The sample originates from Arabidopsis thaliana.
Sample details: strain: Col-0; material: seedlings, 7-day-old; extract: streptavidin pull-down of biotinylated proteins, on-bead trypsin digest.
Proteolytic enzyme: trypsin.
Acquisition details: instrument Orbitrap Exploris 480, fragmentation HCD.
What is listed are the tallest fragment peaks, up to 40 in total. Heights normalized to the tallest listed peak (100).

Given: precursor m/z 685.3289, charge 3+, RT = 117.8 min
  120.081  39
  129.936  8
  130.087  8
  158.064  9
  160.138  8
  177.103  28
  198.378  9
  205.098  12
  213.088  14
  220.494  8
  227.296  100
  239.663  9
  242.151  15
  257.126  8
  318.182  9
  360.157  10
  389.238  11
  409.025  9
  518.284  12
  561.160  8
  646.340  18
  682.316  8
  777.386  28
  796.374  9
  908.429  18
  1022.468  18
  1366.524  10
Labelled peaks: y3 389.24, y4 518.28, y5 646.34, y6 777.39, y7 908.43, y8 1022.47, b2 205.10, b3 318.18, y1-NH3 130.09, a2 177.10, internal PD 213.09, internal LQ 242.15, internal QQ 257.13, internal PDF 360.16, imm F 120.08
Proposed peptides: {"GFLQQPDFVNMMQEIQ[+0.9840]K": 0.95}
Theoretical neutral mass: 2052.9649 Da
Precursor mass error: -0.0 ppm
Share of listed intensity explained: 56%
Backbone bonds with an ion: 8 of 16
Precursor neutral mass: 2052.965 Da